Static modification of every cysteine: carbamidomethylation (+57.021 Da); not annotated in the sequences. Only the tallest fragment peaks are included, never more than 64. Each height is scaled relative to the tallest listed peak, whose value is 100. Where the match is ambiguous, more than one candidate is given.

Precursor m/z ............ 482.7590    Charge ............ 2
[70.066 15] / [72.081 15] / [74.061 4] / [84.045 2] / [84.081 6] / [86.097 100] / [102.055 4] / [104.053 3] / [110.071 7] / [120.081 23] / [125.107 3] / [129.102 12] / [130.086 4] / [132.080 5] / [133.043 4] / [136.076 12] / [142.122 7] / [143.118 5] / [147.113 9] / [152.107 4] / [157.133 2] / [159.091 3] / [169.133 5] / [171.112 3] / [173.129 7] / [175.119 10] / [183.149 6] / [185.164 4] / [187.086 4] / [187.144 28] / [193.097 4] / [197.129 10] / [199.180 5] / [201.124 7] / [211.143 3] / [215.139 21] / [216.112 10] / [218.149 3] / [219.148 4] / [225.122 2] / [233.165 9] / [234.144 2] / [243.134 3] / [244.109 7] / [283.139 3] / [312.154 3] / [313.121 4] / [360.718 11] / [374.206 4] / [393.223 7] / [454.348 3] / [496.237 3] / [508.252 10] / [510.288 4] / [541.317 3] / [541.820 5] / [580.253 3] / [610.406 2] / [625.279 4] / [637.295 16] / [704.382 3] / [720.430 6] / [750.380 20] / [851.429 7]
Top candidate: LTLEDFAR
Estimated confidence: high
Modified residues: none
Chemical formula: C43H69N11O14
Theoretical neutral mass: 963.5025 Da
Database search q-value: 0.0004
Protein: Uncharacterized protein (PSYICH_LOCUS8736, A0A9P0GG16)
Residues: 144-151
Protein's organism: Psylliodes chrysocephalus
Neutral mass: 963.503 Da
Order not shown by the fragments: F6-A7
Peak assignments: y1 (175.119) | y3 (393.223) | y4 (508.252) | y5 (637.295) | y6 (750.380) | y7 (851.429) | b2 (215.139) | b2-H2O (197.129) | a2 (187.144) | int LE-H2O (225.122) | int LE (243.134) | immonium T (74.061) | immonium E-H2O (84.045) | immonium L/I (86.097) | immonium E (102.055) | immonium F (120.081)

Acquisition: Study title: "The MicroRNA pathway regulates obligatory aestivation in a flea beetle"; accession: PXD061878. Organism: Psylliodes chrysocephalus. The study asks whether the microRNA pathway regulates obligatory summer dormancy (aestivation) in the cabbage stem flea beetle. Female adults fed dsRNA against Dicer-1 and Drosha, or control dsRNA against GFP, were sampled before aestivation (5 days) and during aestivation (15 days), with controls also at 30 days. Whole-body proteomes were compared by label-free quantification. Recorded for this sample: material: whole body, adult females (pool of 4). Digest: trypsin. Mass spectrometer: Q Exactive. Fragmentation method: HCD.